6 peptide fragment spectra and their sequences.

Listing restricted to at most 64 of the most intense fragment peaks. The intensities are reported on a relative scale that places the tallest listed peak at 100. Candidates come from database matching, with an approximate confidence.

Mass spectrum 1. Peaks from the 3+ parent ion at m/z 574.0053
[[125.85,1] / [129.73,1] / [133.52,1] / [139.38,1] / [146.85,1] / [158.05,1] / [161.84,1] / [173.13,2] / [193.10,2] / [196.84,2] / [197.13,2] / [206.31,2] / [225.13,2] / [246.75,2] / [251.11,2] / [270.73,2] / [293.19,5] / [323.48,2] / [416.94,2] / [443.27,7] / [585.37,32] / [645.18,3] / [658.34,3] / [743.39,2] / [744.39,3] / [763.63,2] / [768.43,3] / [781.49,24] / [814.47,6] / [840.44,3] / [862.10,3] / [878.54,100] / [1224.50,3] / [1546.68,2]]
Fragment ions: 585.37 [y5], 293.19 [y5++], 781.49 [y7], 878.54 [y8], 743.39 [b7], 197.13 [internal VP]
Matches: {"LASKDDLVPPVPVLTR": "very likely, 90%"}
PTMs: none; Chemical formula: C78H134N20O23; Precursor error: +0.6 ppm

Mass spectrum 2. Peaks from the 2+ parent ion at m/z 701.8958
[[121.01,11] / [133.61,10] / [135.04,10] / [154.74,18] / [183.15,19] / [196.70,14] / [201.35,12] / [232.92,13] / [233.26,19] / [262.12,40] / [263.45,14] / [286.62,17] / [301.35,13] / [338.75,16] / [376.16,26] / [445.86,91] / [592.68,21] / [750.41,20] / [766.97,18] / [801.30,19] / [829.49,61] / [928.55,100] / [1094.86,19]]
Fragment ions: 829.49 [y8], 928.55 [y9], 262.12 [b2], 376.16 [b3]
Matches: {"NFNVVLNSVIAGR": "very likely, 90%"}
PTMs: none; Chemical formula: C62H103N19O18; Precursor error: +3.0 ppm

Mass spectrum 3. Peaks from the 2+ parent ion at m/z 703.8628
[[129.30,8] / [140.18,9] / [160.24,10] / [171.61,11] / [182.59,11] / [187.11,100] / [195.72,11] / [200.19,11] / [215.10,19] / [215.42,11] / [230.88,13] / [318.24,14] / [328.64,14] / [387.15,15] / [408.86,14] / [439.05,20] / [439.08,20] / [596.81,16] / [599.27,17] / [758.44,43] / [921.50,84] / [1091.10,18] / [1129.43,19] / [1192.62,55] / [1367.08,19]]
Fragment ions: 758.44 [y6], 921.50 [y7], 1192.62 [y10], 596.81 [y10++], 215.10 [b2], 387.15 [b4], 187.11 [a2]
Matches: {"DVGDVYIEELVR": "very likely, 90%"}
PTMs: none; Chemical formula: C62H99N15O22; Precursor error: +1.5 ppm

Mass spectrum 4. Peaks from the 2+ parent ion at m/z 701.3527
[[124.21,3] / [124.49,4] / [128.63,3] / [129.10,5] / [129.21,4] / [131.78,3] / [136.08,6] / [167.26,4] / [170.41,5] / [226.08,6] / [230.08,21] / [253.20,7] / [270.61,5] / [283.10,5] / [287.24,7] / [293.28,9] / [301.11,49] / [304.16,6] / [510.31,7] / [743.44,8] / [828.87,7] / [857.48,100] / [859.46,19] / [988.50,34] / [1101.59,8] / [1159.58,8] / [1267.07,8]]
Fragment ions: 304.16 [y2], 859.46 [y7], 988.50 [y8], 1101.59 [y9], 230.08 [b2], 301.11 [b3], 283.10 [b3-H2O]
Matches: {"NDALEQLNTVER": "very likely, 90%"}
PTMs: none; Chemical formula: C57H96N18O23; Precursor error: +0.9 ppm

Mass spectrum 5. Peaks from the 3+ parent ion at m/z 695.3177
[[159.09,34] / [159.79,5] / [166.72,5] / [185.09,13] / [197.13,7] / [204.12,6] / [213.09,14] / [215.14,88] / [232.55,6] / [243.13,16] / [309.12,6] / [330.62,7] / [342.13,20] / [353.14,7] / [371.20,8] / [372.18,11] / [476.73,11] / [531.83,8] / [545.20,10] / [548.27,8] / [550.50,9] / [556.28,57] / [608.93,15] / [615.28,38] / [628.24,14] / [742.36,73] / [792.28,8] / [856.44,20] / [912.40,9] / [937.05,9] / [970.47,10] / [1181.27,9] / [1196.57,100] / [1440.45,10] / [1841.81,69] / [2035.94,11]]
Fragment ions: 371.20 [y3], 556.28 [y5], 742.36 [y6], 970.47 [y8], 1196.57 [y10], 1841.81 [y16], 243.13 [b2], 476.73 [y8-H2O++], 912.40 [y16-H2O++], 215.14 [a2], 185.09 [internal PD-CO], 213.09 [internal PD], 342.13 [internal PED], 545.20 [internal PDANM(ox)], 159.09 [W immonium]
Matches: {"ELPDANM(ox)TPEDLWANHSK": "very likely, 90%"}
PTMs: oxidation on M7; Chemical formula: C89H134N24O32S; Precursor error: -0.2 ppm

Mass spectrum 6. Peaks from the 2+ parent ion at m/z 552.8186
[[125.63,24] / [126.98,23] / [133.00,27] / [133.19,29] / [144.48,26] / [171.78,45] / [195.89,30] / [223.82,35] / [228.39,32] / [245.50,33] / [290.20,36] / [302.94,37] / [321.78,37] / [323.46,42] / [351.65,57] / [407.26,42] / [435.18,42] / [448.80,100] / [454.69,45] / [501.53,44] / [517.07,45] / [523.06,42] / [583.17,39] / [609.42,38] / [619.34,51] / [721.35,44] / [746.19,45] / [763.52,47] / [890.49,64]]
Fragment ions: 407.26 [y3], 619.34 [y5], 890.49 [y8]
Matches: {"LTGTIPDIFK": "very likely, 90%"}
PTMs: none; Chemical formula: C52H85N11O15; Precursor error: -0.0 ppm

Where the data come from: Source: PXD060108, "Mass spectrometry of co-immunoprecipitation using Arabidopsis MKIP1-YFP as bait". Organism: Arabidopsis thaliana. Cleavage enzyme: trypsin. The instrument used was Q Exactive. The software merged each recognised isotope cluster into one peak at charge 1.